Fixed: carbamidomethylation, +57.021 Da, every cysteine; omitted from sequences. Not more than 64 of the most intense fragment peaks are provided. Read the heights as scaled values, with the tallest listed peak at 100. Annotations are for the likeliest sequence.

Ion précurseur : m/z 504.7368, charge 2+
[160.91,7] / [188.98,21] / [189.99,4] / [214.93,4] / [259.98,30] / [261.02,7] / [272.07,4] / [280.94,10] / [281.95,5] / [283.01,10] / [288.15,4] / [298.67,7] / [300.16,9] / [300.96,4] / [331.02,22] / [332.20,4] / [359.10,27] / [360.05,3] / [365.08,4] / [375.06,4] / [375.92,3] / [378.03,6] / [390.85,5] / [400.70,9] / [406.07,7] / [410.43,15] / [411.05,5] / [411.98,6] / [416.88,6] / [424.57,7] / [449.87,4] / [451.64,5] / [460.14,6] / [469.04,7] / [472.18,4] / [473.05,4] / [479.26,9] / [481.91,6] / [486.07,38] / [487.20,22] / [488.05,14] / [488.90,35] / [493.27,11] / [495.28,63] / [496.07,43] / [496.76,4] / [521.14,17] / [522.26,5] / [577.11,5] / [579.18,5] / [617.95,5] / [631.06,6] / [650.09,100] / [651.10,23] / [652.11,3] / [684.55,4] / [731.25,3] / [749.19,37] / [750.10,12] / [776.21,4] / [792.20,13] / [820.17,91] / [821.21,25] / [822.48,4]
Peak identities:
- y4, 406.07
- y5, 521.14
- y6, 650.09
- y7, 749.19
- y7++, 375.06
- y8, 820.17
- b2, 188.98
- b3, 259.98
- b4, 359.10
- y7-H2O, 731.25
- a2, 160.91
- a4, 331.02
- precursor-H2O++, 495.28
- b4 isotope, 360.05
- y5 isotope, 522.26
- y6 isotope, 651.10
- y7 isotope, 750.10
- y8 isotope, 821.21
Putative peptide: GMAVEDSTAK
Match confidence: 0.95
PTMs: none | Molecular formula: C40H69N11O17S | Monoisotopic mass: 1007.4594 Da | Bonds covered: 5 of 9 | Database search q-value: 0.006 | Measured neutral mass: 1007.459 Da

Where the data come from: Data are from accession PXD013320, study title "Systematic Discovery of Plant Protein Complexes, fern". The sample was prepared from Ceratopteris richardii. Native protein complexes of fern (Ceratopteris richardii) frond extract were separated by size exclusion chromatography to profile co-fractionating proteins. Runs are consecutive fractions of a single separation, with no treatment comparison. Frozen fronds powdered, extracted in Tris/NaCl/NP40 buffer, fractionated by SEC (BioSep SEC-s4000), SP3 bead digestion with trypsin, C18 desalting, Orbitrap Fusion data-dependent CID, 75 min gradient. Sample details: run type: fraction series; material: frond extract; extract: native extract, size exclusion chromatography. The digesting enzyme was trypsin. These spectra were measured on Orbitrap Fusion. Low-resolution MS/MS; allow 0.5 m/z on fragment masses.